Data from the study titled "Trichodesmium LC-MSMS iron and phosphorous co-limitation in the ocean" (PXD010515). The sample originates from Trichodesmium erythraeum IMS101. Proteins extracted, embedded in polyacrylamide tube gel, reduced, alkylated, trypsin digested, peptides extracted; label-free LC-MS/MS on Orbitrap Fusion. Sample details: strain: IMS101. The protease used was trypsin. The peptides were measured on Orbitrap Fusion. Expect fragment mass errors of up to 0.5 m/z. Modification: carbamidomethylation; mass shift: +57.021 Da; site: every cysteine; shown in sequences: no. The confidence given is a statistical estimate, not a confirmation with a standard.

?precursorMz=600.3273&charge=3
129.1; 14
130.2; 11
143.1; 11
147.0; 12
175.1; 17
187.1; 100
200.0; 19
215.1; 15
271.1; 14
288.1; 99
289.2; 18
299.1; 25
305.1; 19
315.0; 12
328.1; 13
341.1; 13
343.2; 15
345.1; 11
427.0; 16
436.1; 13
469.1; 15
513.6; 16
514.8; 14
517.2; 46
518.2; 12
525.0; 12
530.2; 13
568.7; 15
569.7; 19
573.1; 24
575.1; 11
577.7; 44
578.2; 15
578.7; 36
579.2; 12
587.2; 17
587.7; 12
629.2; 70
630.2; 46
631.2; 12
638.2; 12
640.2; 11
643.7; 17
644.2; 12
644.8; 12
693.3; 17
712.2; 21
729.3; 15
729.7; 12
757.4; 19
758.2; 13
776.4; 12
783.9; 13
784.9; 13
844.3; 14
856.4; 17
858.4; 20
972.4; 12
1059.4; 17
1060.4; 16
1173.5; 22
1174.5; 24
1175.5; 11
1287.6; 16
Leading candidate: TIQAVINSNTKPEDLR (99%)
Modified residues: none
Calculated monoisotopic mass: 1797.9585 Da
Backbone bonds with an ion: 12 of 15
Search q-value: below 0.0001
Ions assigned:
129.1; 14 = unassigned
130.2; 11 = unassigned
143.1; 11 = unassigned
147.0; 12 = unassigned
175.1; 17 = y1
187.1; 100 = a2
200.0; 19 = unassigned
215.1; 15 = b2
271.1; 14 = y2-NH3
288.1; 99 = y2
289.2; 18 = unassigned
299.1; 25 = unassigned
305.1; 19 = unassigned
315.0; 12 = unassigned
328.1; 13 = unassigned
341.1; 13 = unassigned
343.2; 15 = b3
345.1; 11 = unassigned
427.0; 16 = unassigned
436.1; 13 = unassigned
469.1; 15 = unassigned
513.6; 16 = unassigned
514.8; 14 = unassigned
517.2; 46 = unassigned
518.2; 12 = unassigned
525.0; 12 = unassigned
530.2; 13 = y9^2+
568.7; 15 = unassigned
569.7; 19 = unassigned
573.1; 24 = unassigned
575.1; 11 = unassigned
577.7; 44 = unassigned
578.2; 15 = unassigned
578.7; 36 = unassigned
579.2; 12 = unassigned
587.2; 17 = y10^2+
587.7; 12 = unassigned
629.2; 70 = y5
630.2; 46 = unassigned
631.2; 12 = unassigned
638.2; 12 = unassigned
640.2; 11 = unassigned
643.7; 17 = y11^2+
644.2; 12 = unassigned
644.8; 12 = unassigned
693.3; 17 = y12^2+
712.2; 21 = unassigned
729.3; 15 = y13^2+
729.7; 12 = unassigned
757.4; 19 = y6
758.2; 13 = unassigned
776.4; 12 = unassigned
783.9; 13 = unassigned
784.9; 13 = unassigned
844.3; 14 = unassigned
856.4; 17 = unassigned
858.4; 20 = y7
972.4; 12 = y8
1059.4; 17 = y9
1060.4; 16 = unassigned
1173.5; 22 = y10
1174.5; 24 = unassigned
1175.5; 11 = unassigned
1287.6; 16 = unassigned